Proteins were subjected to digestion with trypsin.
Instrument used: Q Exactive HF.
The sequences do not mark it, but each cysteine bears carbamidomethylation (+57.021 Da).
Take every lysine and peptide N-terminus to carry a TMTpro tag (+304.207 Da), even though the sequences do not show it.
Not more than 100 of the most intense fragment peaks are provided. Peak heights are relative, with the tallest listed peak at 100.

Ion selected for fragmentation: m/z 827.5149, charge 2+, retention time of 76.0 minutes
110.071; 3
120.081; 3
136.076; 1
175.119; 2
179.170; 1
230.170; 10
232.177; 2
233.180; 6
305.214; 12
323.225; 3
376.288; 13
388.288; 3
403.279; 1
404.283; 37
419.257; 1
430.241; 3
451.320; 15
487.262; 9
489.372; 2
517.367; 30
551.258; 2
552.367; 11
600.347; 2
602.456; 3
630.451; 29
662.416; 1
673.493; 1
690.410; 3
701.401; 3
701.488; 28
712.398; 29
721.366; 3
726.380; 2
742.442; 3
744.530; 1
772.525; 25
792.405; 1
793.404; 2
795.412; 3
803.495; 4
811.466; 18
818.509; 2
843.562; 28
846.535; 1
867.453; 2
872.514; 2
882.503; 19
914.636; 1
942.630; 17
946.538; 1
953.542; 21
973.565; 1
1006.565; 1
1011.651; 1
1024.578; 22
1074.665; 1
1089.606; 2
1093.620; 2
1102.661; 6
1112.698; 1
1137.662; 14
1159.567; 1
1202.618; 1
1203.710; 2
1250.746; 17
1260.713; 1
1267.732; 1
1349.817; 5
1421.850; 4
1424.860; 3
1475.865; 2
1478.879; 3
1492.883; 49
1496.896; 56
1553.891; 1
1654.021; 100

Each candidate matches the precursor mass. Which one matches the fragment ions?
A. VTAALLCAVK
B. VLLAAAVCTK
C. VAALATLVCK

VLLAAAVCTK, labeled B. b and y ions with a match: 4 for A, 18 for B and 4 for C.

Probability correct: 99%
Peak assignments: 305.214 (whole tag), 376.288 (a1), 404.283 (b1), 451.320 (y1), 489.372 (a2), 517.367 (b2), 552.367 (y2), 602.456 (a3), 630.451 (b3), 673.493 (a4), 701.488 (b4), 712.398 (y3), 744.530 (a5), 772.525 (b5), 811.466 (y4), 818.509 (precursor-H2O++), 843.562 (b6), 882.503 (y5), 914.636 (a7), 942.630 (b7), 953.542 (y6), 1006.565 (y7-H2O), 1024.578 (y7), 1074.665 (a8), 1102.661 (b8), 1137.662 (y8), 1203.710 (b9), 1250.746 (y9), 1654.021 (precursor)